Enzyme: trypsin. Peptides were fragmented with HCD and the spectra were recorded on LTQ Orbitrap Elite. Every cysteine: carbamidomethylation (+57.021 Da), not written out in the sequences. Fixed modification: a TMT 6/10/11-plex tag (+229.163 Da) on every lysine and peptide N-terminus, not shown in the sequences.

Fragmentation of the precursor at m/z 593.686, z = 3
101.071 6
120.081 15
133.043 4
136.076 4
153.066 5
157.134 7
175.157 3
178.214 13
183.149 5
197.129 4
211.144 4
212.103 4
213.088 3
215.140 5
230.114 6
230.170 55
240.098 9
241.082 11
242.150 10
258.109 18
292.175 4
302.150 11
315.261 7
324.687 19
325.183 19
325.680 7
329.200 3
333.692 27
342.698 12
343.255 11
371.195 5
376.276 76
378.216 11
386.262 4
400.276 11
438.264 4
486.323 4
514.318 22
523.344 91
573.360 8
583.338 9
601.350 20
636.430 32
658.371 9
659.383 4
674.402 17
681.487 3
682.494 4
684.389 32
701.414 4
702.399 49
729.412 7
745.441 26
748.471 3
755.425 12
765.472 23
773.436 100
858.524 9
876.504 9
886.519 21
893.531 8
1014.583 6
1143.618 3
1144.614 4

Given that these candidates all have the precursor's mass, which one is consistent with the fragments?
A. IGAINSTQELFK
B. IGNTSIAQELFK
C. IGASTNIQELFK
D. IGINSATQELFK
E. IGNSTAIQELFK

Candidate E. b and y ions matched in the spectrum: 10 for A, 12 for B, 12 for C, 10 for D and 14 for E.

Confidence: confident
What each peak is: 101.07 -> imm Q, 120.08 -> imm F, 230.11 -> internal QE-CO, 230.17 -> whole tag, 240.10 -> internal QE-H2O, 242.15 -> internal IQ, 258.11 -> internal QE, 315.26 -> a1, 343.26 -> b1, 371.20 -> internal IQE, 376.28 -> y1, 400.28 -> b2, 438.26 -> y5-H2O^2, 486.32 -> a3, 514.32 -> b3, 523.34 -> y2, 573.36 -> a4, 583.34 -> b4-H2O, 601.35 -> b4, 636.43 -> y3, 674.40 -> a5, 684.39 -> b5-H2O, 702.40 -> b5, 745.44 -> a6, 755.43 -> b6-H2O, 765.47 -> y4, 773.44 -> b6, 858.52 -> a7, 876.50 -> y5-NH3, 886.52 -> b7, 893.53 -> y5, 1014.58 -> b8, 1143.62 -> b9, 1144.61 -> b9 M+1